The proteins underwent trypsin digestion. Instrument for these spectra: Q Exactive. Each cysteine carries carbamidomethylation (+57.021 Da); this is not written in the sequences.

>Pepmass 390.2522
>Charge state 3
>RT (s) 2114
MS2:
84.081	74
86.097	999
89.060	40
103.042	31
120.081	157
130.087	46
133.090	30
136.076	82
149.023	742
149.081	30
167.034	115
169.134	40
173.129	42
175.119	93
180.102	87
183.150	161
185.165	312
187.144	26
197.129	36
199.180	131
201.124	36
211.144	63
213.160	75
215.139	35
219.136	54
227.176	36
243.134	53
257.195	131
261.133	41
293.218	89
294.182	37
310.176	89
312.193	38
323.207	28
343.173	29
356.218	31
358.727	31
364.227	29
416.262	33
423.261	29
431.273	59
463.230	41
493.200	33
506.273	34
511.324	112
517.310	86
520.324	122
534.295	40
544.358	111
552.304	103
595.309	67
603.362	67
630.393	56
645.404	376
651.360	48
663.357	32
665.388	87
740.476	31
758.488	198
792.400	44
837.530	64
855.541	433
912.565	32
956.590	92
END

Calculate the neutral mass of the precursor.
Neutral mass: 1167.735 Da; formula: (m/z − 1.00728) × 3.

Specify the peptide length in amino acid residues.
Its length is 10 residues.

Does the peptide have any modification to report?
None to report.

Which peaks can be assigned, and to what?
84.081,immonium K-NH3
86.097,immonium L/I
130.087,y1-NH3
173.129,VT-CO internal
183.150,PL-CO internal
185.165,a2
187.144,LT-CO internal
197.129,LT-H2O internal
201.124,VT internal
211.144,PL internal
213.160,b2
215.139,LT internal
294.182,TPL-H2O internal
312.193,TPL internal
323.207,y5++
431.273,y3
544.358,y4
645.404,y5
740.476,y6-H2O
758.488,y6
837.530,y7-H2O
855.541,y7
956.590,y8

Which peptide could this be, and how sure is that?
LVTPLTLQRK
Posterior probability: 99%
Other candidates: none in contention

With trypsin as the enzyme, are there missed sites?
The count is 1, after R9.

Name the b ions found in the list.
b2.

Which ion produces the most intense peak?
Peak m/z 86.097 -> immonium L/I: the immonium ion of leucine or isoleucine.